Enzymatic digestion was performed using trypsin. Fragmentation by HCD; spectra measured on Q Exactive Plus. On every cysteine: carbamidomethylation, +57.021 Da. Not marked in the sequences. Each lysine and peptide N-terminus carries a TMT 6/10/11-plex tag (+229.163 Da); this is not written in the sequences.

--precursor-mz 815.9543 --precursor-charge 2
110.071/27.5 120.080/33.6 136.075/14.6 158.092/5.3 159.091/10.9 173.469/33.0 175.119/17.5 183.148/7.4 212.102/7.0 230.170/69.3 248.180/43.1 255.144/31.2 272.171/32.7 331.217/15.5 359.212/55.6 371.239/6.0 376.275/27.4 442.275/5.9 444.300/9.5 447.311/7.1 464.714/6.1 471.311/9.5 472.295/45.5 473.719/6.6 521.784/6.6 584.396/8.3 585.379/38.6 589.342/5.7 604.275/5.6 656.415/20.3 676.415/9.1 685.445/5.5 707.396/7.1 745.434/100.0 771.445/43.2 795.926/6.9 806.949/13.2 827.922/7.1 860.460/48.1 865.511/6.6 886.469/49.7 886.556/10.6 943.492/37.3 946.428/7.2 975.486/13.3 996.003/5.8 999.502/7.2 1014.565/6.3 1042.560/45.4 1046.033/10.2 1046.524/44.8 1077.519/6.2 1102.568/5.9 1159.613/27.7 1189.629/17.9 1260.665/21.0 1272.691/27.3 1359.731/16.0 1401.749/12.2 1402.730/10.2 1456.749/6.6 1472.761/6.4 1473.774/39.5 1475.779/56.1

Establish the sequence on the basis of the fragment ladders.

Precursor at m/z 815.9543 and 2+, hence neutral mass 1629.894 Da.

Beginning at water plus a proton (19.018), read the y ions from the C-terminus:
y1 175.119: +156.101 = R
y2 272.171: +97.052 = P
y3 371.239: +99.068 = V
y4 442.275: +71.036 = A
y5 589.342: +147.067 = F
y? 745.434: +156.092 = maybe R, or G + V; order not shown
y? 860.460: +115.026 = D
y? 975.486: +115.026 = D
y? 1046.524: +71.038 = A
y? 1159.613: +113.089 = L/I
y? 1272.691: +113.078 = L/I
Step from the last y ion to MH+: 358.21 = E with the terminal +229.16

b series | from N-terminus | start H+ (1.007):
b1 359.212: +358.205 = E with the terminal +229.16
b2 472.295: +113.083 = L/I
b3 585.379: +113.084 = L/I
b4 656.415: +71.036 = A
b5 771.445: +115.030 = D
b6 886.469: +115.024 = D
b7 943.492: +57.023 = G
b8 1042.560: +99.068 = V
b9 1189.629: +147.069 = F
b10 1260.665: +71.036 = A
b11 1359.731: +99.066 = V
From the last b ion up to MH+ less water: 253.16 = maybe P + R; order not shown

Matched peptide: ELLADDGVFAVPR. Calculated mass: 1629.893 Da. The ladders do not distinguish L from I.

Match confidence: 99%
Fragment annotation: 175.119 y1; 272.171 y2; 371.239 y3; 442.275 y4; 589.342 y5; 745.434 y7; 860.460 y8; 975.486 y9; 1046.524 y10; 1159.613 y11; 1272.691 y12; 359.212 b1; 472.295 b2; 585.379 b3; 656.415 b4; 771.445 b5; 886.469 b6; 943.492 b7; 1042.560 b8; 1189.629 b9; 1260.665 b10; 1359.731 b11; 158.092 y1-NH3; 255.144 y2-NH3; 331.217 a1; 444.300 a2; 1014.565 a8; 806.949 prec-H2O^2; 120.080 imm F; 230.170 intact tag